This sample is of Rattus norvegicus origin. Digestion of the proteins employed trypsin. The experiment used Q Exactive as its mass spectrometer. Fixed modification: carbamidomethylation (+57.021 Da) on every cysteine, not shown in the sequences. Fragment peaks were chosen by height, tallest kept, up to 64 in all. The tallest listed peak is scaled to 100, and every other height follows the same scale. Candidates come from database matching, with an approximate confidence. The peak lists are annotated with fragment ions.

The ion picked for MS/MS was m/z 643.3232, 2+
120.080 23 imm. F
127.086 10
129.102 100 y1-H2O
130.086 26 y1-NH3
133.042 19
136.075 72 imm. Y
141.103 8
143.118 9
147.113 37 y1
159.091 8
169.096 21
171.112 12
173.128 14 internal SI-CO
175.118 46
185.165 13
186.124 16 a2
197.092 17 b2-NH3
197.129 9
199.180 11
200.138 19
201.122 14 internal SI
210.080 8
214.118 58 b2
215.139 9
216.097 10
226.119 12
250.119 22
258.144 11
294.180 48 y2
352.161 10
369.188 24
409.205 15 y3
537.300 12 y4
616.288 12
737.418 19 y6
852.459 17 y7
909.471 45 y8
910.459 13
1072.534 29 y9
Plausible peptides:
* VNYGN(+0.98)SIKDFK (confident)
Modified residues: deamidation on N5
Elemental formula: C58H88N14O19
Theoretical neutral mass: 1284.6350 Da
Precursor mass error: -2.5 ppm
Explained intensity: 64%
Bonds covered: 8 of 10
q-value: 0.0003
From protein: Beta-galactosidase (Glb1, A6I3N5)
Measured neutral mass: 1284.632 Da
Stretches of unproven order: V1-N2, S6-I7